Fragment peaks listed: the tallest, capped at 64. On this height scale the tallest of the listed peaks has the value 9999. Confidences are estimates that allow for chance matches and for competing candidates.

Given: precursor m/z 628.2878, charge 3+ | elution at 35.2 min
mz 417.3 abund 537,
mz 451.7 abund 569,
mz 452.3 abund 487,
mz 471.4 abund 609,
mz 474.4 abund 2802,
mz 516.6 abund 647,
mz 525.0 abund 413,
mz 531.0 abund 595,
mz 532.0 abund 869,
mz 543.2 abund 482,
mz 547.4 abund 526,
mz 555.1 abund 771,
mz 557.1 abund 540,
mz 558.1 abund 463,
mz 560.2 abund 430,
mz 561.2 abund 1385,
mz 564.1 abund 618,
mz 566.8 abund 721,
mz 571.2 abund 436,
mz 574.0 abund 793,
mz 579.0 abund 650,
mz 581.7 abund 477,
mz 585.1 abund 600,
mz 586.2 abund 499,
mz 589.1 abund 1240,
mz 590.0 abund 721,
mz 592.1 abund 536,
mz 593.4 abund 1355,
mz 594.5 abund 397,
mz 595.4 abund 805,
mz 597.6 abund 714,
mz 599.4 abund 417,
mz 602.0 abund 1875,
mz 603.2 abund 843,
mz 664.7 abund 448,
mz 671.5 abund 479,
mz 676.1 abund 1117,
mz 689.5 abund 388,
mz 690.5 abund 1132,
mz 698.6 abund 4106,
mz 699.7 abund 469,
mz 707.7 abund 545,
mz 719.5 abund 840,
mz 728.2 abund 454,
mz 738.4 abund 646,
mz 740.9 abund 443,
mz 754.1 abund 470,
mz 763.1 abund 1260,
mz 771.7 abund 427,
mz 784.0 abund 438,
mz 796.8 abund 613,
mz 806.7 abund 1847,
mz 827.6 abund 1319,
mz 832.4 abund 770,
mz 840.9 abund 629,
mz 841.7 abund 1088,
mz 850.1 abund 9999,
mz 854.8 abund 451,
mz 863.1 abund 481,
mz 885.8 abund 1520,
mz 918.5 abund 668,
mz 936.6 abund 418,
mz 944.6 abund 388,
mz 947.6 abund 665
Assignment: IASSEFADDPC[+57.0215]SSVK[+114.0317]R (prob. 80%)
What each peak is:
603.2	y4
690.5	y5
474.4	y7++
589.1	y9++
698.6	y11++
763.1	y12++
806.7	y13++
885.8	y15++
532.0	y8++ or y13-H2O+++
850.1	y6 or y14++

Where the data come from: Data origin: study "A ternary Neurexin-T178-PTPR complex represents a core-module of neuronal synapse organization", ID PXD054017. Organisms in this study: Mus musculus and Rattus norvegicus. Recorded for this sample: material: brain membrane fraction; treatment: affinity purification with anti-RTN4R; method: Orbitrap Elite, CID top10. For digestion, trypsin was used. Fragments were measured at unit resolution, so match them within 0.5 m/z.